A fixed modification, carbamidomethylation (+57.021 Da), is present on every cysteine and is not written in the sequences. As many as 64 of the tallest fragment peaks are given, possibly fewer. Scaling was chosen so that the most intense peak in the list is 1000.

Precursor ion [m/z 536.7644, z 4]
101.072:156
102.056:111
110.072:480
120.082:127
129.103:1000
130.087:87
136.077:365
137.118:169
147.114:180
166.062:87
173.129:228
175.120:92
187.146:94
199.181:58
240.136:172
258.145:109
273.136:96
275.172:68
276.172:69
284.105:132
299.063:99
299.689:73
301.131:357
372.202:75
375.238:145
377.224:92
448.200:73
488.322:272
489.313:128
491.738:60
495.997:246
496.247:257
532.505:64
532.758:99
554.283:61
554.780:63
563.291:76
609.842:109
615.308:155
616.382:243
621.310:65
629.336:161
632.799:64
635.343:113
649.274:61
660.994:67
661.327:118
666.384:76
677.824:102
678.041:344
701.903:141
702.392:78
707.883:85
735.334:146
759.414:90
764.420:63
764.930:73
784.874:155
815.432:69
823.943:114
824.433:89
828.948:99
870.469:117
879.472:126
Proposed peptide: YHFKVDNDENEHQLSLR [high, 99%]
Formula: C93H138N28O31
Mass error: +9.4 ppm
Share of listed intensity explained: 46%
Bond coverage: 12 of 16
From protein: Nucleophosmin (NPM1, P06748)
Organism: Homo sapiens
Annotated peaks: 110.072 is immonium H, 136.077 is immonium Y, 301.131 is b2, 488.322 is y4, 496.247 is y16 4+ iso1, 495.997 is y16 4+, 616.382 is y5, 101.072 is immonium Q, 615.308 is y15 3+, 784.874 is y13 2+, 735.334 is y12 2+, 375.238 is y3, 120.082 is immonium F, 661.327 is y16 3+ iso1, 102.056 is immonium E, 677.824 is y11 2+, 532.758 is prec-NH3 4+ iso1, 273.136 is a2, 175.120 is y1, 377.224 is y6 2+, 563.291 is y9 2+, 448.200 is b3, 299.689 is y5-H2O 2+, 660.994 is y16 3+, 532.505 is prec-NH3 4+, 554.780 is y9-NH3 2+, 554.283 is y9-H2O 2+

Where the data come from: Sample organism: Homo sapiens. Sample conditions: extract: whole proteome; method: triplex SILAC (light/medium/heavy), basic reversed-phase fractionation, Q Exactive; silac mix: light DMSO, medium lenalidomide 1 uM, heavy lenalidomide 10 uM; fraction: 18. Fragmentation by HCD.